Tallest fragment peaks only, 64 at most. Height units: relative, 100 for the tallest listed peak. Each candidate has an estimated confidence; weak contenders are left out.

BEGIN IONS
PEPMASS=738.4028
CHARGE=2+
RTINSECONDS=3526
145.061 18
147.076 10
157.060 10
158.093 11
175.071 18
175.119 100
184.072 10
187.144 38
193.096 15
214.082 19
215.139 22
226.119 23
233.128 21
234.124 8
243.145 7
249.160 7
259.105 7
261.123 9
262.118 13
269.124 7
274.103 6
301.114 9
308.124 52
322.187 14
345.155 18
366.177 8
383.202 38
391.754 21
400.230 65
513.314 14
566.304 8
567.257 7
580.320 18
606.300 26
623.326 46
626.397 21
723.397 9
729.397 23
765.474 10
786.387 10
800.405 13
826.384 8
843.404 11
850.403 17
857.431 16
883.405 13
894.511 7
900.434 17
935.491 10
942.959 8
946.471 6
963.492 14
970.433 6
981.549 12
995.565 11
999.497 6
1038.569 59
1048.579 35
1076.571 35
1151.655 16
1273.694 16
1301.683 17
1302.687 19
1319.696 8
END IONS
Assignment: SGYLGSERLIPQR
Estimated probability: 99%
PTMs: none
Chemical formula: C64H106N20O20
Mass error: +1.2 ppm
Cleavages seen: 7 of 12
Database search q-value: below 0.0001
Species: Equus caballus
Ion assignments: y1 175.12, y3 400.23, y4 513.31, y5 626.40, y6²⁺ 391.75, b2 145.06, b3 308.12, b8 850.40, b9 963.49, b10 1076.57, b12 1301.68, y1-NH3 158.09, y3-NH3 383.20, y6-NH3 765.47, y7-NH3 894.51, y8-NH3 981.55, y9-NH3 1038.57, y10-NH3 1151.66, a9 935.49, a10 1048.58, a12 1273.69, precursor-H2O²⁺ 729.40, internal PQ 226.12, internal GSE 274.10, b12 13C 1302.69

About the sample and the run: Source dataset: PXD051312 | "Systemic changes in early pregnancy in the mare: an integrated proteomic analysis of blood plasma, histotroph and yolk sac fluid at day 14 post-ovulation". The sample was prepared from Equus caballus. Enzymatic digestion was performed using trypsin. The data were collected using HCD fragmentation.